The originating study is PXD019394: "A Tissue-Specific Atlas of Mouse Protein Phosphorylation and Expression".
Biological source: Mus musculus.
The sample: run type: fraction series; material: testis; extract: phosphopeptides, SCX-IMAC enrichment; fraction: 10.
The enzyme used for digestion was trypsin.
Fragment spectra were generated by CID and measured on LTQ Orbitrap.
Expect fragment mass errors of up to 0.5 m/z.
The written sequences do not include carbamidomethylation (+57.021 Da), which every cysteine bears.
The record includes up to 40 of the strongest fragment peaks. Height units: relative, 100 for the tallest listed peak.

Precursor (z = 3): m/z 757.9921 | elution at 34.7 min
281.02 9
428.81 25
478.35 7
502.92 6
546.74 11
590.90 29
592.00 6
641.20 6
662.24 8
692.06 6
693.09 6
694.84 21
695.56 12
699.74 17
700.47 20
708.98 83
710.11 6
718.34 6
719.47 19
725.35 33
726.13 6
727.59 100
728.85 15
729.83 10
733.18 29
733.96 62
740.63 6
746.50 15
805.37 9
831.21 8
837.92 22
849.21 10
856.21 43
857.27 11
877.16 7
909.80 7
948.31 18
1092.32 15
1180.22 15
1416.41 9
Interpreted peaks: y7²⁺ (478.35), b11²⁺ (546.74), y9²⁺ (590.90), y10²⁺ (641.20), b14-H2O²⁺ (699.74), b14²⁺ (708.98), precursor-H3PO4³⁺ (725.35), y13²⁺ (733.96), y6 (856.21), b11 (1092.32), y9 (1180.22), b14 (1416.41)
Match: NHLSPQEGGATPQVPS[Phospho]PCCR
Certainty: 0.90
Not ruled out: none
Elemental formula: C89H143N30O34PS2; Calculated monoisotopic mass: 2270.9562 Da; Precursor error: -0.8 ppm; Explained intensity: 44%; Bonds covered: 5 of 19; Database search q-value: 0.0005; Protein's organism: Mus musculus; Stretches of unproven order: N1-E7, G8-A10, P12-Q13, P15-R20